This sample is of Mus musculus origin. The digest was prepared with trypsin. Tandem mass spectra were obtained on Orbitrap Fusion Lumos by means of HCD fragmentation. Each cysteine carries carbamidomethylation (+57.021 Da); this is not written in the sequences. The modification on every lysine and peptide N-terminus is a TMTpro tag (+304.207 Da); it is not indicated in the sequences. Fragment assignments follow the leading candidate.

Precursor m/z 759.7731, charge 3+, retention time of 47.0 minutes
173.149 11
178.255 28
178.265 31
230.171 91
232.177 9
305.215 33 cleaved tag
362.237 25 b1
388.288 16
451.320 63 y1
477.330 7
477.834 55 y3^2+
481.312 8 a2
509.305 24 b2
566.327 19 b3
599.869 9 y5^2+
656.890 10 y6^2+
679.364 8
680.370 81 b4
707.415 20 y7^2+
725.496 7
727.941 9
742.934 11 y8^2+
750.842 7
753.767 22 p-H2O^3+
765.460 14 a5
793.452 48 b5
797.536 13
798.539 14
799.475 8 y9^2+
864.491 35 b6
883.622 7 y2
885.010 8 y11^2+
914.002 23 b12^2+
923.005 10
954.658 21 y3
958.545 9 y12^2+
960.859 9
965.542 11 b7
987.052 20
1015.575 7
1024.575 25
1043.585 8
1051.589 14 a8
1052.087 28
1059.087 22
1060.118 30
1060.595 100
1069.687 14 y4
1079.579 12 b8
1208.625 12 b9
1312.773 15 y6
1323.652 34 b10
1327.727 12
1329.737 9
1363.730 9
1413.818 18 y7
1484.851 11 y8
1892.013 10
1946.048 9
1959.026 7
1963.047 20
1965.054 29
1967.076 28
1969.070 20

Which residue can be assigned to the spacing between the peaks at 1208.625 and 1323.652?
Subtraction gives 115.027, which matches the residue mass of aspartate (D) (115.027).

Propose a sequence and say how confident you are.
GFGNIATNEDAKK [99%]

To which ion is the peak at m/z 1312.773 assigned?
Ion y6 is the peak at m/z 1312.773: the last 6 residues (NEDAKK), charge 1+.

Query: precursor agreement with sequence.
The computed m/z is 759.7722; the error is therefore +1.2 ppm.

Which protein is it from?
Fibrinogen beta chain (Fgb, Q8K0E8), residues 292 to 304.

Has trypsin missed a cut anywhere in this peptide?
Uncut after K12; total 1.